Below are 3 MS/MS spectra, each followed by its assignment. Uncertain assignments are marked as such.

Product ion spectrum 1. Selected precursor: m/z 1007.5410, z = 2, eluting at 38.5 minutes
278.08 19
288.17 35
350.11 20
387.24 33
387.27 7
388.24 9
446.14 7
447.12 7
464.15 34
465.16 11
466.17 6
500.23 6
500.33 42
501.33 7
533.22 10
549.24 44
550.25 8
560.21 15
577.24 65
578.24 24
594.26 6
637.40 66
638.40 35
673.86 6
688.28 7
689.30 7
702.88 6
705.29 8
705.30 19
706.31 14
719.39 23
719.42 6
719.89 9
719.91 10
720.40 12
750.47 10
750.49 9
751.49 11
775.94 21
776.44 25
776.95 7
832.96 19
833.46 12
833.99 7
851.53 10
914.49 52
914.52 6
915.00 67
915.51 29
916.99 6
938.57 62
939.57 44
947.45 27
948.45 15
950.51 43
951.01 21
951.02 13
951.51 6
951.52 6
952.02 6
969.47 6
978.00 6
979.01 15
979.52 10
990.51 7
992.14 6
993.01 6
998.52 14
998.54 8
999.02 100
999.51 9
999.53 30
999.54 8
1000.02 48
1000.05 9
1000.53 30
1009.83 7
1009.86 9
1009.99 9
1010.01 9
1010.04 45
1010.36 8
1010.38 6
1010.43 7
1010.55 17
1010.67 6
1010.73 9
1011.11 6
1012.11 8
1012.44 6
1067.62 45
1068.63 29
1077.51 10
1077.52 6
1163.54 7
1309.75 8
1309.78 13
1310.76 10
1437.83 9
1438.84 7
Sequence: ADYNIQK(+114.04)ESTLHLVLR (0.99)
Modifications: a diglycine remnant of ubiquitin on K7
Chemical formula: C88H144N26O28
Share of listed intensity explained: 51%
Backbone bonds with an ion: 13 of 15
Order taken from the database: A1-D2, L15-R16
Labelled peaks: y2 (288.17), y3 (387.24), y4 (500.33), y5 (637.40), y6 (750.47), y7 (851.53), y8 (938.57), y9 (1067.62), y10 (1309.78), y11 (1437.83), y11^2+ (719.39), y12^2+ (775.94), y13^2+ (832.96), y14^2+ (915.00), b3 (350.11), b4 (464.15), b5 (577.24), b6 (705.30), b7 (947.45), b9 (1163.54), b4-18 (446.14), b4-17 (447.12), b5-17 (560.21), b6-17 (688.28), a5 (549.24), precursor-18^2+ (998.52), b4 isotope (465.16), y4 isotope (501.33), b5 isotope (578.24), y5 isotope (638.40), y8 isotope (939.57), b7 isotope (948.45), y9 isotope (1068.63), y10 isotope (1310.76), y11 isotope (1438.84)

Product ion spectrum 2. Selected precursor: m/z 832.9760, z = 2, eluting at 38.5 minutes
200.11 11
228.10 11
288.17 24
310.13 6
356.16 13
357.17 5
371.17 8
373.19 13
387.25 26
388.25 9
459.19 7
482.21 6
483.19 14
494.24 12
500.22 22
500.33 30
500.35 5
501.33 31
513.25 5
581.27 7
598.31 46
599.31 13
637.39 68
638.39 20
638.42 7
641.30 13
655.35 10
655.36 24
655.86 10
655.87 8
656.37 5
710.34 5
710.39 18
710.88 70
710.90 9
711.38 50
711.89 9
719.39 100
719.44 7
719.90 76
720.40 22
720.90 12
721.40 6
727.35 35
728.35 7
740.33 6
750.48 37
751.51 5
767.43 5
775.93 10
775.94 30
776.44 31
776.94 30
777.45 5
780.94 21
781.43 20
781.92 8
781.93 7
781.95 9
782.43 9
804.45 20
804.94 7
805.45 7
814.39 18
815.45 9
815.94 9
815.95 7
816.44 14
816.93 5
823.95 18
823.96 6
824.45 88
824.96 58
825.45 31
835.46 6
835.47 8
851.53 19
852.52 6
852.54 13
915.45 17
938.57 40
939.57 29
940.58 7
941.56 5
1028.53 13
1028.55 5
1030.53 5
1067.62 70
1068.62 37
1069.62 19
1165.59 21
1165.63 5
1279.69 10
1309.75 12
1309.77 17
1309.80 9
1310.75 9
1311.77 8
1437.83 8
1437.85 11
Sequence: NIQK(+114.04)ESTLHLVLR (0.99)
Modifications: a diglycine remnant of ubiquitin on K4
Chemical formula: C72H125N23O22
Share of listed intensity explained: 49%
Backbone bonds with an ion: 11 of 12
Order taken from the database: L12-R13
Labelled peaks: y2 (288.17), y3 (387.25), y4 (500.33), y5 (637.39), y6 (750.48), y7 (851.53), y8 (938.57), y9 (1067.62), y10 (1309.77), y10^2+ (655.36), y11 (1437.85), y11^2+ (719.39), y12^2+ (776.44), b2 (228.10), b3 (356.16), b4 (598.31), b5 (727.35), b6 (814.39), b7 (915.45), b8 (1028.53), b9 (1165.59), b4-17 (581.27), b5-17 (710.34), a2 (200.11), precursor-18^2+ (823.95), precursor-17^2+ (824.96), y3 isotope (388.25), b4 isotope (599.31), y5 isotope (638.39), b5 isotope (728.35), y6 isotope (751.51), b6 isotope (815.45), y7 isotope (852.52), y8 isotope (939.57), y9 isotope (1068.62)

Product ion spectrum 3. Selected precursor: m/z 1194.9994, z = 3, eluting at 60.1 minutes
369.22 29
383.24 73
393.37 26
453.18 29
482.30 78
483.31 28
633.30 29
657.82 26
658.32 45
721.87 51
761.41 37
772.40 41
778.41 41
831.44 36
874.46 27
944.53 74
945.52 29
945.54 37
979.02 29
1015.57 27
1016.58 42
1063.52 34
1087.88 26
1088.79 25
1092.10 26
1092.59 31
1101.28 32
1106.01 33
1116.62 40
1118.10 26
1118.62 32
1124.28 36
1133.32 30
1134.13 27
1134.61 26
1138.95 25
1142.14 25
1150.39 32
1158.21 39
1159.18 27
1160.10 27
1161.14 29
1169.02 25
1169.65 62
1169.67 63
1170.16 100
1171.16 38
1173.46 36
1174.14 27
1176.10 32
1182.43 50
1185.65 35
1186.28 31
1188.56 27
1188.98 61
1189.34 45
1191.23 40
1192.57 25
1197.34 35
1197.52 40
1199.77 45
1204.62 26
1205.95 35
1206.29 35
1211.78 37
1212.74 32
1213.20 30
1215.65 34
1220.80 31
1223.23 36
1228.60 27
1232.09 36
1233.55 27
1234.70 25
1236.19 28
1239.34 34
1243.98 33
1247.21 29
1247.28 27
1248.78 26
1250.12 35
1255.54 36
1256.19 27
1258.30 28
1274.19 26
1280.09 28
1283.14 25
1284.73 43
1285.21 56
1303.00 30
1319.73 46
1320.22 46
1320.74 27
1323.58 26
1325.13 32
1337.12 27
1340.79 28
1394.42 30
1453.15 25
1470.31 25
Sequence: VLVAVYDALATQGVLLEGTLLKPNMVTPGVDSGIK as its M+1 isotope (0.75); else VLVAVYDALATQGVLLEGTLLKPN(+0.98)MVTPGVDSGIK (0.05)
Labelled peaks for the first candidate: y8 (772.40), y13^2+ (657.82), y19^2+ (979.02), y21^2+ (1092.10), y22^3+ (761.41), y23^2+ (1170.16), y24^2+ (1233.55), y26^2+ (1320.22), y33^3+ (1124.28), b4 (383.24), b5 (482.30), b8 (831.44), b9 (944.53), b10 (1015.57), b11 (1116.62), b22^2+ (1134.61), b23-18^2+ (1174.14), precursor-18^3+ (1188.98), b5 isotope (483.31), b9 isotope (945.52)

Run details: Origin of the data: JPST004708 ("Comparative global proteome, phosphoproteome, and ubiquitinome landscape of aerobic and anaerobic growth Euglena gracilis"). The sample was prepared from Euglena gracilis. The sample: strain: NIES-48; material: cells; treatment: aerobic; medium: nitrogen-free modified Cramer-Myers medium pH 3.5; extract: K-epsilon-GG ubiquitin remnant peptide enrichment; method: timsTOF HT, 60 min gradient, DDA. The peptides come from proteins digested with trypsin. The fragment scans are low resolution (about ±0.5 m/z).